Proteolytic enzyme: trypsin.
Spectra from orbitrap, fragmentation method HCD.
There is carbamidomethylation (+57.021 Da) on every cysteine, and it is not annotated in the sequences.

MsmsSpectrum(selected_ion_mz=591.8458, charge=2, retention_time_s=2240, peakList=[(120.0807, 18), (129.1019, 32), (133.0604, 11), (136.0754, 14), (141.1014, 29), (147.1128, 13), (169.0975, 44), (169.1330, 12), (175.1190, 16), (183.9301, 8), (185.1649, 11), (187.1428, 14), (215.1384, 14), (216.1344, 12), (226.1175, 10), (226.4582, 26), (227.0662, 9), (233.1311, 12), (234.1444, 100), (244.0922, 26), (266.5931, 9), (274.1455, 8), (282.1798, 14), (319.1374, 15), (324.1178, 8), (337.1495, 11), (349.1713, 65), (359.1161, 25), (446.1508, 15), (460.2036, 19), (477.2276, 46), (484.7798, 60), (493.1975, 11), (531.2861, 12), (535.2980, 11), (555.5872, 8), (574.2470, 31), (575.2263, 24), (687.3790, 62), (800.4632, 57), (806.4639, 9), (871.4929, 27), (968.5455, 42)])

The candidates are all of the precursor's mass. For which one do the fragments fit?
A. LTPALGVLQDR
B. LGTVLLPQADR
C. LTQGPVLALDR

The answer is A.

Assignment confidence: 0.99
Matched peaks: 175.12 y1, 187.14 a2, 215.14 b2, 282.18 int. PAL, 484.78 y9++, 531.29 y4, 535.30 y10++, 687.38 y6, 800.46 y7, 871.49 y8, 968.55 y9